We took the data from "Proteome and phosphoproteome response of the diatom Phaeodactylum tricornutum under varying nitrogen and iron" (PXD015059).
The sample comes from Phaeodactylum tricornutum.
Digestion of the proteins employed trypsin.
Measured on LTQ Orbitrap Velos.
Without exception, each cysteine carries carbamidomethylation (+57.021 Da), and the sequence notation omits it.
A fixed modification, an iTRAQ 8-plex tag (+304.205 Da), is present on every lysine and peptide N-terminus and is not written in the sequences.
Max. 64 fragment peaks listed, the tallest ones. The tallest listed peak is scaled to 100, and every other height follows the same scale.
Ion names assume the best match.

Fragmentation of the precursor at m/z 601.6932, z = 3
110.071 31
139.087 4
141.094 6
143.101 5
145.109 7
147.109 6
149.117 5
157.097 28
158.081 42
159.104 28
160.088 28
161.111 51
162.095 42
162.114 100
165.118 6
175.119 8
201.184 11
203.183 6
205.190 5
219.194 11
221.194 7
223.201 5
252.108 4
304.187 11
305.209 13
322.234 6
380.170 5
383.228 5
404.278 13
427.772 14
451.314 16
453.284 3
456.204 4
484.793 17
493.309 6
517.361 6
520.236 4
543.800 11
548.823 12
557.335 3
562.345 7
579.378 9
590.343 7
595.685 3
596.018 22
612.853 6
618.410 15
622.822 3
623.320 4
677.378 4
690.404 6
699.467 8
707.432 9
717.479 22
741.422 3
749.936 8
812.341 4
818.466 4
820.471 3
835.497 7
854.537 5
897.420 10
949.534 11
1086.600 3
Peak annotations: 451.314 = y1 | 579.378 = y2 | 707.432 = y3 | 835.497 = y4 | 949.534 = y5 | 1086.600 = y6 | 543.800 = y6^2 | 404.278 = b1 | 517.361 = b2 | 618.410 = b3 | 717.479 = b4 | 854.537 = b5 | 427.772 = b5^2 | 484.793 = b6^2 | 548.823 = b7^2 | 612.853 = b8^2 | 562.345 = y2-17 | 690.404 = y3-17 | 818.466 = y4-17 | 699.467 = b4-18 | 595.685 = p-18^3 | 596.018 = p-17^3 | 110.071 = imm H | 305.209 = whole tag
Assignment: VLTVHNQQQK
Posterior probability: 99%
Other possibilities: nothing close
Molecular formula: C65[13C]14H135N23[15N]2O22; Theoretical neutral mass: 1802.0624 Da; Error: -2.6 ppm; Intensity explained: 35%; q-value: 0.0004; Protein match: 60S ribosomal protein L35 (PTTT1_LOCUS55209, A0A8J9SYQ6); Organism: Phaeodactylum tricornutum